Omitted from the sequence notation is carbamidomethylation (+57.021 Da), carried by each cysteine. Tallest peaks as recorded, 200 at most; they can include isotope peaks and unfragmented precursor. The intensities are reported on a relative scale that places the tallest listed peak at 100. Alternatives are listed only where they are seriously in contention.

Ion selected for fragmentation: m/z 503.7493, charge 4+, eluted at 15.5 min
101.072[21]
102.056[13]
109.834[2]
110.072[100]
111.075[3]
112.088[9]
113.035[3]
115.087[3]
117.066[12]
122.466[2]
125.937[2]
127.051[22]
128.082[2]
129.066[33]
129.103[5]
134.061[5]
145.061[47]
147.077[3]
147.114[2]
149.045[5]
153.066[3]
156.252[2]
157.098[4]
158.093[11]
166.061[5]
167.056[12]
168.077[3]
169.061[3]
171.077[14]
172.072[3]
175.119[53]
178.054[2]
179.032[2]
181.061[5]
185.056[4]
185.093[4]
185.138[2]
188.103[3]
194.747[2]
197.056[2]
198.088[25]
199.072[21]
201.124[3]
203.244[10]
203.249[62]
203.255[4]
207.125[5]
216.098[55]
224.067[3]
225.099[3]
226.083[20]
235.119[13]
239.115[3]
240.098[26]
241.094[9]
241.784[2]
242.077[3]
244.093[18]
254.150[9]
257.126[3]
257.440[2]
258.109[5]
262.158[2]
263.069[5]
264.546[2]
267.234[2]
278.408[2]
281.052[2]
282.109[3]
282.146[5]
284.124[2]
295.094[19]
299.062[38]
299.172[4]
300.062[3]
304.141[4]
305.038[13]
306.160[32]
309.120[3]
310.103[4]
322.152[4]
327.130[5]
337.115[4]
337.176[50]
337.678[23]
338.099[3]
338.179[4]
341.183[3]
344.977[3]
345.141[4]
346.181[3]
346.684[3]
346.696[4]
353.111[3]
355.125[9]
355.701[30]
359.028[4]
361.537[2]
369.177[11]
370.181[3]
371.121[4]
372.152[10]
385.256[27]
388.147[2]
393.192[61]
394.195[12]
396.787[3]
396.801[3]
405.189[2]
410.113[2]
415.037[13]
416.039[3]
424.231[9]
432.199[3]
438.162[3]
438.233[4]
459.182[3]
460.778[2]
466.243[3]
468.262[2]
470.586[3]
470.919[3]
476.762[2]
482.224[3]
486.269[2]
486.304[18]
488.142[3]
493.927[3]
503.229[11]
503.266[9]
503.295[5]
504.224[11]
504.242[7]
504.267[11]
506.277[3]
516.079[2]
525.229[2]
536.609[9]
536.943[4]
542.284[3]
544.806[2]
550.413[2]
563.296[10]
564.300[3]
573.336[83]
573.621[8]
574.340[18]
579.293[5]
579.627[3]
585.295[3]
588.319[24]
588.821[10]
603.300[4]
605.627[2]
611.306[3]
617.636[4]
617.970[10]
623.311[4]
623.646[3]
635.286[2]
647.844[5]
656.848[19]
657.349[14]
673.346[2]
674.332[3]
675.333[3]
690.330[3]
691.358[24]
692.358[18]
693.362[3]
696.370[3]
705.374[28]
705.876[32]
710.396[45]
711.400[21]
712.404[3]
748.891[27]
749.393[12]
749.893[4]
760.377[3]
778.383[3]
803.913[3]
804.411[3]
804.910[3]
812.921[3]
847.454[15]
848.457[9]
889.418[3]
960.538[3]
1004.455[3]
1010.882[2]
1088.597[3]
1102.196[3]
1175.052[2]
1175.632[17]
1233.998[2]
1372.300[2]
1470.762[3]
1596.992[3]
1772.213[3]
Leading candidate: [Carbamyl]-TNEQSPHSQIHHSTPIR, 99%
PTMs: carbamylation on the N-terminus
Elemental formula: C83H130N30O29
Calculated monoisotopic mass: 2010.9620 Da
Precursor mass error: +3.0 ppm
Share of listed intensity explained: 54%
Cleavages seen: 15 of 16
From protein: DNA-binding protein SATB2 (SATB2, Q9UPW6)
Protein positions: 267-283
Species: Homo sapiens
Observed mass: 2010.968 Da
Peak labels: 101.072 immonium Q, 102.056 immonium E, 110.072 immonium H, 111.075 immonium H 13C, 112.088 immonium R-NH3, 117.066 a(1), 145.061 b(1), 157.098 int. SP-CO, 158.093 y(1)-NH3, 175.119 y(1), 185.093 int. SP, 188.103 int. QS-CO, 198.088 int. QS-H2O, 207.125 int. PH-CO, 216.098 int. QS, 225.099 int. HS, 226.083 int. NE-H2O, 235.119 int. PH, 240.098 int. EQ-H2O, 241.094 b(2)-H2O, 242.077 b(2)-NH3, 244.093 int. NE, 258.109 int. EQ, 304.141 int. SPH-H2O, 322.152 int. SPH, 327.130 int. EQS-H2O, 345.141 int. EQS, 346.696 y(6)-H2O^2+, 355.701 y(6)^2+, 371.121 b(3)-NH3, 372.152 int. NEQ, 385.256 y(3), 388.147 b(3), 424.231 y(7)^2+, 438.233 y(11)^3+, 459.182 int. NEQS, 466.243 int. HSQI, 470.586 y(12)^3+, 470.919 y(12)^3+ 13C, 486.304 y(4), 542.284 y(14)^3+, 544.806 y(9)^2+, 563.296 int. PHSQI, 564.300 int. PHSQI 13C, 573.336 y(5), 574.340 y(5) 13C, 585.295 y(15)^3+, 588.319 y(10)^2+, 588.821 y(10)^2+ 13C, 623.311 y(16)^3+, 623.646 y(16)^3+ 13C, 647.844 y(11)-H2O^2+, 656.848 y(11)^2+, 657.349 y(11)^2+ 13C, 696.370 y(12)-H2O^2+, 705.374 y(12)^2+, 705.876 y(12)^2+ 13C, 710.396 y(6), 711.400 y(6) 13C, 712.404 y(6) 13C2, 748.891 y(13)^2+, 749.393 y(13)^2+ 13C, 749.893 y(13)^2+ 13C2, 803.913 y(14)-H2O^2+, 804.411 y(14)-NH3^2+, 804.910 y(14)-NH3^2+ 13C, 812.921 y(14)^2+, 847.454 y(7), 848.457 y(7) 13C, 960.538 y(8), 1088.597 y(9), 1175.632 y(10)

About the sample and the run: Sample: Homo sapiens. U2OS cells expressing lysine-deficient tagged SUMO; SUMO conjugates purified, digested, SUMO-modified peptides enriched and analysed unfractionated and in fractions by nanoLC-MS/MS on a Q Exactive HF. Sample details: strain: U2OS; material: cells; method: Q Exactive HF; fraction: F1. The enzyme used for digestion was trypsin. The technique used to fragment the peptides was HCD.